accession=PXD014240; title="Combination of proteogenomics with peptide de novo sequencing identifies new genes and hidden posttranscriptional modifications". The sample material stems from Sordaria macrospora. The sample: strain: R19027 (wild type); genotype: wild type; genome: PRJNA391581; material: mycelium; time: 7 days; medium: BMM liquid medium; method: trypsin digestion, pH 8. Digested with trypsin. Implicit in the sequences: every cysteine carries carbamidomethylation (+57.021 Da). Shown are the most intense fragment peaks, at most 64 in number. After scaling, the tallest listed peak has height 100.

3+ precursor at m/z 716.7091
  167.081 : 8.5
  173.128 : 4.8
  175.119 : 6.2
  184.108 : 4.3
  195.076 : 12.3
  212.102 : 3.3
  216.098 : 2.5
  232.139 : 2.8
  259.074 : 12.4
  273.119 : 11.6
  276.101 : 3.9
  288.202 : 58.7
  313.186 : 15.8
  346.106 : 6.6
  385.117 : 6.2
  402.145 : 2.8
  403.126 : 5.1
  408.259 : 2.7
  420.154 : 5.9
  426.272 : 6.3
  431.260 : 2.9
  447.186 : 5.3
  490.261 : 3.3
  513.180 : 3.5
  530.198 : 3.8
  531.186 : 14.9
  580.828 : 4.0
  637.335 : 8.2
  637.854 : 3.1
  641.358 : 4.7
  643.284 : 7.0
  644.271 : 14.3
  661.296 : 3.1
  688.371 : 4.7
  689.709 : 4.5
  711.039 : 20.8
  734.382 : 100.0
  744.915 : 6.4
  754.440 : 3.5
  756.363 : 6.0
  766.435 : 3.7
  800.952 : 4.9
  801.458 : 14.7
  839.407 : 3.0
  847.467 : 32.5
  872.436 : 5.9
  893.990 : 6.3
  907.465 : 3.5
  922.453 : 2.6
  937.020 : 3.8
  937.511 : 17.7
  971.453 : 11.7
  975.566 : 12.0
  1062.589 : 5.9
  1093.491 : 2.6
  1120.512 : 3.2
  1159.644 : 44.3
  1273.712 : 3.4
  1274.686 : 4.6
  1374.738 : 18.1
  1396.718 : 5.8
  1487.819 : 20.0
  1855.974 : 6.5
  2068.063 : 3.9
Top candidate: QM[+15.9949]SGQLLTNPSKLPFSDLR (99%)
Modifications: oxidation on M2
Calculated mass: 2147.1045 Da
Explained intensity: 77%
Bonds covered: 14 of 18
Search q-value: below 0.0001
Protein match: EKC/KEOPS complex subunit BUD32 (SMACR_09559, A0A8S8ZPU9)
Position in protein: 411-429
Protein's organism: Sordaria macrospora
Precursor neutral mass: 2147.105 Da
What each peak is: y6 734.38, y2 288.20, y10 1159.64, y7 847.47, precursor-NH3+++ 711.04, y13 1487.82, y12 1374.74, int PSK 313.19, b5-NH3 531.19, b6-NH3 644.27, b2-NH3 259.07, y8 975.57, b9-H2O 971.45, int SGQ 273.12, y5 637.34, b6-H2O 643.28, b3-NH3 346.11, y17-NH3 1855.97, int PSKL 426.27, y1 175.12, b7-H2O 756.36, y9 1062.59, b4 420.15, b13-H2O 1396.72, int PFSD 447.19, b4-NH3 403.13, y14++ 800.95, b2 276.10, b5-H2O 530.20, y17++ 937.02, b2-CH4SO 212.10, y4 490.26, b6 661.30, b4-H2O 402.15, b17-NH3++ 922.45, int TN 216.10